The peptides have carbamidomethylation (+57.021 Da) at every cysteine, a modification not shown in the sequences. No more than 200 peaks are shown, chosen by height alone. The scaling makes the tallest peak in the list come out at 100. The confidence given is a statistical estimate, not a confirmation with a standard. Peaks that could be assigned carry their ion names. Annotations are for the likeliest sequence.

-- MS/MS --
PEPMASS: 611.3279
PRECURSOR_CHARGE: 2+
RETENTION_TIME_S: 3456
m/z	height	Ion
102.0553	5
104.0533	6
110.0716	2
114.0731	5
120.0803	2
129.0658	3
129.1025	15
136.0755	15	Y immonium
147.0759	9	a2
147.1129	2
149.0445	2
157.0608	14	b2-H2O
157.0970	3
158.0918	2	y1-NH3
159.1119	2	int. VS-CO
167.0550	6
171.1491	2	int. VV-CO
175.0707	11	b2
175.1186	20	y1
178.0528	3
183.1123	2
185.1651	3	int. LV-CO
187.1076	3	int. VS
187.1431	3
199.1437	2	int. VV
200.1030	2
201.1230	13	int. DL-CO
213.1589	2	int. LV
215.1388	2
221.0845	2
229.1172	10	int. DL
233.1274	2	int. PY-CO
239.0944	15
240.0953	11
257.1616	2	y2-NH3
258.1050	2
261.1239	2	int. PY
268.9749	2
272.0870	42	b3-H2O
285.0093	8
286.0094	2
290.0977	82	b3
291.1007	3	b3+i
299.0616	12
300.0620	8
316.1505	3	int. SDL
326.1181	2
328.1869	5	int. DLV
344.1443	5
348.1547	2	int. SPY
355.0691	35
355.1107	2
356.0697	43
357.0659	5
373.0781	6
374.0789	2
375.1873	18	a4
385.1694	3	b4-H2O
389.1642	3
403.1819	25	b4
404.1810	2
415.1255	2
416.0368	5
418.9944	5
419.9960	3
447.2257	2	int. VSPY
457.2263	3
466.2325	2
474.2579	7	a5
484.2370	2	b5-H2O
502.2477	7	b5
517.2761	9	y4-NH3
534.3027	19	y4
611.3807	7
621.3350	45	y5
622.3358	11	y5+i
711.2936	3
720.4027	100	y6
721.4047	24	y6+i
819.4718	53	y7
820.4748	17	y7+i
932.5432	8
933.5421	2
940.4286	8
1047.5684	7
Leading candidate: SSDLVVSPYVR (prob. 99%)
Elemental formula: C54H88N14O18; Intensity explained: 67%

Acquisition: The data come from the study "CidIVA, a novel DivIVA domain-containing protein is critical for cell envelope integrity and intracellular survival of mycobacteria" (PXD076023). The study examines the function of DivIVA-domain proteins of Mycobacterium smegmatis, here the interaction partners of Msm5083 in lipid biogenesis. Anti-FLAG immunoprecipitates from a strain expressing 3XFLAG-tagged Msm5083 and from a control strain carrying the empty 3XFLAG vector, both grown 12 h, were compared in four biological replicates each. Sample details: organism: Mycobacterium smegmatis; material: cell lysate immunoprecipitate; treatment: anti-FLAG pull-down; time: 12 h growth. The peptides come from proteins digested with trypsin. Spectra from orbitrap, fragmentation method HCD.